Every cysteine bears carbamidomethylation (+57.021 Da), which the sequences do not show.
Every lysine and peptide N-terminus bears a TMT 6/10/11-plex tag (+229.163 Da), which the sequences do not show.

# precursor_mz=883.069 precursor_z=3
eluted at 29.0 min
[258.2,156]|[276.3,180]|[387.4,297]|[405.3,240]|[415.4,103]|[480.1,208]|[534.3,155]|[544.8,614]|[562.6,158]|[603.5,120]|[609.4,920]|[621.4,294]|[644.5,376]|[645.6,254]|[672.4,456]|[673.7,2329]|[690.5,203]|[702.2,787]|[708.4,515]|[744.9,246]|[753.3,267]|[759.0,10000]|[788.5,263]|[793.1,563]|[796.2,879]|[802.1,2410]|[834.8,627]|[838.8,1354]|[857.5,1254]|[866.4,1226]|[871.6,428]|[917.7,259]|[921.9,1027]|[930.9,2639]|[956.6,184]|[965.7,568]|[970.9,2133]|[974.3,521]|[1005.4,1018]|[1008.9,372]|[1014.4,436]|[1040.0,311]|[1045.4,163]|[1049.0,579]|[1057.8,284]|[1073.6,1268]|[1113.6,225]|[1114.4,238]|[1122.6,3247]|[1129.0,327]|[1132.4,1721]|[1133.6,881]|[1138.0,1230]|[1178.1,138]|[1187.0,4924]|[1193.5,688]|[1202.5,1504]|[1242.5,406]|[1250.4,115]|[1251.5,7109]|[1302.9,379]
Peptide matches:
  LEKEEEEGIS(ph)QESSEEEQ [40%]
  LEKEEEEGISQES(ph)SEEEQ [30%]
  LEKEEEEGISQESS(ph)EEEQ [25%]
Positional isomers that this scan does not fully resolve.
Organism: Homo sapiens
Neutral mass: 2646.185 Da
Labelled peaks for the leading candidate:
405.3 → y3
621.4 → y5
673.7 → b7++
708.4 → y6
793.1 → b10-H3PO4++
921.9 → b12-H3PO4++
970.9 → b12++
1005.4 → b13-NH3++ or b13-H2O++
1008.9 → b14-H3PO4++
1057.8 → b14++
1114.4 → y9-H2O
1132.4 → y9
1138.0 → b16-H3PO4++
1202.5 → b17-H3PO4++
1251.5 → b17++

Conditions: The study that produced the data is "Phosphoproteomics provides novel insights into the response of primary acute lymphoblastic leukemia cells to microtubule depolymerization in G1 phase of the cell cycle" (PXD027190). The sample was sourced from Homo sapiens. The sample: strain: ALL-5 primary acute lymphoblastic leukemia cells; material: cells (G1 phase, elutriated); health: acute lymphoblastic leukemia; medium: Iscove's Modified Dulbecco's Medium with supplements; extract: phosphopeptide enriched (TiO2 and Fe-NTA). The peptides come from proteins digested with trypsin. Instrument for these spectra: Orbitrap Fusion Lumos. Fragment m/z values are accurate only to about 0.5.